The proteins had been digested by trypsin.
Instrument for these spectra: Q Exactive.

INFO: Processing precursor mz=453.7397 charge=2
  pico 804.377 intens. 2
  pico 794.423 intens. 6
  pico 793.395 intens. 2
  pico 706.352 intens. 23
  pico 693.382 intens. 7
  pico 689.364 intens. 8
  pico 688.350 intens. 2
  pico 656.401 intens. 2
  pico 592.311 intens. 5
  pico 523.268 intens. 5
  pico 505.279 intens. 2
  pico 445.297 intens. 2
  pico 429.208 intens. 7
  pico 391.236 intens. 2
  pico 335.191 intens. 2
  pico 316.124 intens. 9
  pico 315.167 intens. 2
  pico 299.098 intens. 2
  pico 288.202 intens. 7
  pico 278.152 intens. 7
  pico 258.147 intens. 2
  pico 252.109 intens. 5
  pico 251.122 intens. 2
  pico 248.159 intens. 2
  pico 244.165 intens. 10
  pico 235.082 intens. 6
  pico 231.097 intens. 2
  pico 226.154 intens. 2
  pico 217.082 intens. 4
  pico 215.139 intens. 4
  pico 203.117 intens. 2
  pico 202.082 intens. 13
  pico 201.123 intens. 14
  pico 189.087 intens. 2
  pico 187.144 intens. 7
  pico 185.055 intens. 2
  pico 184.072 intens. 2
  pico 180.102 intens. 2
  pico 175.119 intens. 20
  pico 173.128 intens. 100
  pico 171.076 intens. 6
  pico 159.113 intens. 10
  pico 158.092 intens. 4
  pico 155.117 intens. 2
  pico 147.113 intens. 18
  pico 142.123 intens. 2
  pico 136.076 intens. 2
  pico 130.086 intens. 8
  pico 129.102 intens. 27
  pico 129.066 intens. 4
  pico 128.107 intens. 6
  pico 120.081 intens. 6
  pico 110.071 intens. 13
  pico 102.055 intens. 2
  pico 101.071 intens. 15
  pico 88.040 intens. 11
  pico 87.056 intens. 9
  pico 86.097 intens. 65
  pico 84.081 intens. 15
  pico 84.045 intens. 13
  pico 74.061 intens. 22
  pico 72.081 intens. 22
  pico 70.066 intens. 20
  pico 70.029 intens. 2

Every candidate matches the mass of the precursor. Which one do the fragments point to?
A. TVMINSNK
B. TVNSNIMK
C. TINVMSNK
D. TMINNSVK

Option B. In terms of matched b and y ions, the counts are 3 for A, 8 for B, 2 for C and 1 for D.

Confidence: near certain, 99%
Interpreted peaks:
173.128  a2
86.097  imm(L/I)
129.102  y1-H2O
706.352  y6
74.061  a1
72.081  imm(V)
147.113  y1
84.081  imm(K-NH3)
201.123  b2
202.082  internal NS
316.124  internal NSN
87.056  imm(N)
130.086  y1-NH3
278.152  y2
429.208  internal NSNI
592.311  y5
391.236  y3
688.350  y6-H2O
505.279  y4
315.167  b3
184.072  internal NS-H2O